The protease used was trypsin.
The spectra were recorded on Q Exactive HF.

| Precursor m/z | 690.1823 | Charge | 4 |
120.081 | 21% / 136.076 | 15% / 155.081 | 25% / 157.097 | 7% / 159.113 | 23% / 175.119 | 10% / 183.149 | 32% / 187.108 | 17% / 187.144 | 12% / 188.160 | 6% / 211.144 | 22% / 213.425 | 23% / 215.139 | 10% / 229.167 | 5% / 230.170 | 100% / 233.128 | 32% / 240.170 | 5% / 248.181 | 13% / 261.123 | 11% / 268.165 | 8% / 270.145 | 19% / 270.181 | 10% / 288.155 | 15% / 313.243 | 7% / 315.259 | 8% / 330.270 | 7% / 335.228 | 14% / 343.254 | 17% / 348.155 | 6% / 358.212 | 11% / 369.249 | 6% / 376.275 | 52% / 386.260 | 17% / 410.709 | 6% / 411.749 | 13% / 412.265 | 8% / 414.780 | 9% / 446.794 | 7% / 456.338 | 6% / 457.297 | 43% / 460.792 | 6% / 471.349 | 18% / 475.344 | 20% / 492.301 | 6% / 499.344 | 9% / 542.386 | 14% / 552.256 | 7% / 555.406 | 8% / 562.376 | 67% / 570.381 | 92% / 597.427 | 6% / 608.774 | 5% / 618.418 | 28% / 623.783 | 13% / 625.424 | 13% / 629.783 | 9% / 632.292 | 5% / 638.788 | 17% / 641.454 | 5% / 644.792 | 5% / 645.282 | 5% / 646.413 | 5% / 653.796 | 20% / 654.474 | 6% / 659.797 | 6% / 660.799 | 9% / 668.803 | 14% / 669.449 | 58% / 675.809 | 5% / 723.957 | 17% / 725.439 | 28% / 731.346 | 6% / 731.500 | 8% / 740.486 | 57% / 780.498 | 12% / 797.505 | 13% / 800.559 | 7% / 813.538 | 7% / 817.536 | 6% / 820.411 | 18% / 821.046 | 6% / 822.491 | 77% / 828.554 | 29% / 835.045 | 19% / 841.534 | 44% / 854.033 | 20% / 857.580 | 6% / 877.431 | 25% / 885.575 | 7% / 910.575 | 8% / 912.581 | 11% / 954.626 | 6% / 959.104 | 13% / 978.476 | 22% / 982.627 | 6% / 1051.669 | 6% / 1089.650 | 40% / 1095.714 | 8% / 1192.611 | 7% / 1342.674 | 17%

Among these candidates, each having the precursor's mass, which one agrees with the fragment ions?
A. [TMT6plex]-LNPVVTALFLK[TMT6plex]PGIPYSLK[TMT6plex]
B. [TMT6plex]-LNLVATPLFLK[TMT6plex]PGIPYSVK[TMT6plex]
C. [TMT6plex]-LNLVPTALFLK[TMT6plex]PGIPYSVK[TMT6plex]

It is B, [TMT6plex]-LNLVATPLFLK[TMT6plex]PGIPYSVK[TMT6plex]. Matched b and y ions stand at 3 for A, 20 for B and 17 for C.

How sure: 99%
Labelled peaks: 376.275: y1 +K[TMT6plex], 475.344: y2 +V, 562.376: y3 +S, 725.439: y4 +Y, 822.491: y5 +P, 411.749: y5(2+), 1089.650: y8 +PGI, 723.957: y9(2+) +K[TMT6plex], 780.498: y10(2+) +L, 854.033: y11(2+) +F, 910.575: y12(2+) +L, 959.104: y13(2+) +P, 343.254: b1 +[TMT6plex]-L, 457.297: b2 +N, 570.381: b3 +L, 669.449: b4 +V, 740.486: b5 +A, 841.534: b6 +T, 1051.669: b8 +PL, 835.045: b11(2+) +FLK[TMT6plex], 315.259: a1, 542.386: a3, 641.454: a4, 813.538: a6, 155.081: int(PG), 159.113: int(SV-28), 183.149: int(PL-28), 187.108: int(SV), 211.144: int(PL), 233.128: int(PY-28), 261.123: int(PY), 268.165: int(PGI), 270.145: int(ATP), 348.155: int(PYS), 358.212: int(PLF), 471.349: int(LK[TMT6plex]), 618.418: int(FLK[TMT6plex]), 625.424: int(LK[TMT6plex]PG), 731.500: int(LFLK[TMT6plex]), 828.554: int(PLFLK[TMT6plex]), 120.081: imm F, 136.076: imm Y, 230.170: intact tag